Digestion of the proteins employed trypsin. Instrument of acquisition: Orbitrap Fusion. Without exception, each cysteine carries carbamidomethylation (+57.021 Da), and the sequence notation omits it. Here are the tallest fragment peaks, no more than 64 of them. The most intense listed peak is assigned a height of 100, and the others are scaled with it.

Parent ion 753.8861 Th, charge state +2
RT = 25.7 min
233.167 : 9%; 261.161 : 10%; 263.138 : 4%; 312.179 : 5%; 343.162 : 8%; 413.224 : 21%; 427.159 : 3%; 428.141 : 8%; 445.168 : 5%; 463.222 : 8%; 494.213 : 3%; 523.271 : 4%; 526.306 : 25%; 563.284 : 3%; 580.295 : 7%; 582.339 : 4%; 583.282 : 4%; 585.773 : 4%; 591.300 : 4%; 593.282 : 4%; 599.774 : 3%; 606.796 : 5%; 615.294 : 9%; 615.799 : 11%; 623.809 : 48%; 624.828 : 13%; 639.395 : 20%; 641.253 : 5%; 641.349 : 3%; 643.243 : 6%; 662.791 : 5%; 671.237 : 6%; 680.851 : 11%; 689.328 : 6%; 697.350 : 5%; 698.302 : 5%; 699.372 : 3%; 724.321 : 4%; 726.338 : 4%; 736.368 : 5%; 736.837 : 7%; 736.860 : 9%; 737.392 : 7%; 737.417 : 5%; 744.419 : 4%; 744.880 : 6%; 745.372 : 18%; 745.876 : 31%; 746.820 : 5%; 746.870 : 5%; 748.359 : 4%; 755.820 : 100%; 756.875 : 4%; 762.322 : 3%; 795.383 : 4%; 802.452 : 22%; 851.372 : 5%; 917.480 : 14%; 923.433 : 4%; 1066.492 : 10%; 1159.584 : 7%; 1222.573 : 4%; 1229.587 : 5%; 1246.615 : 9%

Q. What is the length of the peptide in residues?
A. Peptide length = 12 residues.

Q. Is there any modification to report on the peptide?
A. No reportable modification.

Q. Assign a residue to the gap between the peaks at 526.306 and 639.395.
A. It works out to 113.089, which fits leucine or isoleucine (L/I) (residue mass 113.084).

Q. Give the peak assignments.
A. y2 312.179; y3 413.224; y4 526.306; y5 639.395; y6 802.452; y7 917.480; y8²⁺ 523.271; y9 1159.584; y9²⁺ 580.295; y10 1246.615; y10²⁺ 623.809; b2 261.161; y10-NH3 1229.587; y10-NH3²⁺ 615.294; a2 233.167; precursor-H2O²⁺ 744.880; precursor-NH3²⁺ 745.372; SNQD internal 445.168; y10-NH3²⁺ iso1 615.799; precursor-NH3²⁺ iso1 745.876

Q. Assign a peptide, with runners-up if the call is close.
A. FISNQDYIITHR [99%]

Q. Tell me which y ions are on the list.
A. y2, y3, y4, y5, y6, y7, y8, y9 and y10.